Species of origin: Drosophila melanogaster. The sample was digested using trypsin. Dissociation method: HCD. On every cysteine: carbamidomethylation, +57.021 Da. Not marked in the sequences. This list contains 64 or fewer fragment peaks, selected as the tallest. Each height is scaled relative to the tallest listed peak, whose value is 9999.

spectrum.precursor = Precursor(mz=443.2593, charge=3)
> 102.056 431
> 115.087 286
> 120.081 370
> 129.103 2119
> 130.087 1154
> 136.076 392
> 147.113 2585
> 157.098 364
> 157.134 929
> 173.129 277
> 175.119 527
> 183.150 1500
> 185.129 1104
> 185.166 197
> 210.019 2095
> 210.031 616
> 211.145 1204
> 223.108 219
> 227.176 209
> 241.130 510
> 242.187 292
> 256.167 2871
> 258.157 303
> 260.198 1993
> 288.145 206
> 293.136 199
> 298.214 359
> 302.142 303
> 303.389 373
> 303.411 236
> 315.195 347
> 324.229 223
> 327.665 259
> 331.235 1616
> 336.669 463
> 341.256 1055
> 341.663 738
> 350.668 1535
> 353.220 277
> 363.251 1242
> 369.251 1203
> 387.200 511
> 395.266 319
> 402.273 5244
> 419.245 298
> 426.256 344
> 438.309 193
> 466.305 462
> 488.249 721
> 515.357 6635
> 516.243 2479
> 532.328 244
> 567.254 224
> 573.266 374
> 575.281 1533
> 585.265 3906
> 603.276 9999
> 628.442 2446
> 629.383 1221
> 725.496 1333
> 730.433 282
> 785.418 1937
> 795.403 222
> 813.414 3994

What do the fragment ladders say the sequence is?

The precursor has m/z 443.2593 and charge 3+, which gives a neutral mass of 1326.756 Da.

The y ions, taken from the C-terminus, build up from water plus a proton (19.018):
y1 147.113: +128.095 = K
y2 260.198: +113.085 = L/I
y3 331.235: +71.037 = A
y4 402.273: +71.038 = A
y5 515.357: +113.084 = L/I
y6 628.442: +113.085 = L/I
y7 725.496: +97.054 = P
MH+ minus the last y ion: 602.27 = an unread stretch

Here is the b series, read from the N-terminus and starting from a proton (1.007):
b2 258.157: +257.150 = tentatively E + K, or R + T, order unknown
b3 387.200: +129.043 = E
b4 516.243: +129.043 = E
b5 603.276: +87.033 = S
b7 813.414: +210.138 = tentatively L/I + P, order unknown

Partial sequence: [257.150]EESPLLAALK. Each L may be isoleucine.

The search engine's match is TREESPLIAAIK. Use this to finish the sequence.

Gap 257.150 -> TR (257.149)
Peptide mass: 1326.751 Da (calculated).

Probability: 99%
Fragment annotation: 102.06: immonium E, 129.10: y1-18, 130.09: y1-17, 147.11: y1, 157.13: internal IA-28, 183.15: internal PL-28, 185.13: internal IA, 211.15: internal PL, 227.18: internal LI, 241.13: b2-17, 242.19: y2-18, 256.17: internal IAA, 258.16: b2, 260.20: y2, 293.14: b5-18(2+), 298.21: internal LIA, 302.14: b5(2+), 324.23: internal PLI, 331.24: y3, 341.66: b6-18(2+), 350.67: b6(2+), 363.25: y7(2+), 369.25: internal LIAA, 387.20: b3, 395.27: internal PLIA, 402.27: y4, 466.31: internal PLIAA, 488.25: a4, 515.36: y5, 516.24: b4, 575.28: a5, 585.27: b5-18, 603.28: b5, 628.44: y6, 725.50: y7, 785.42: a7, 795.40: b7-18, 813.41: b7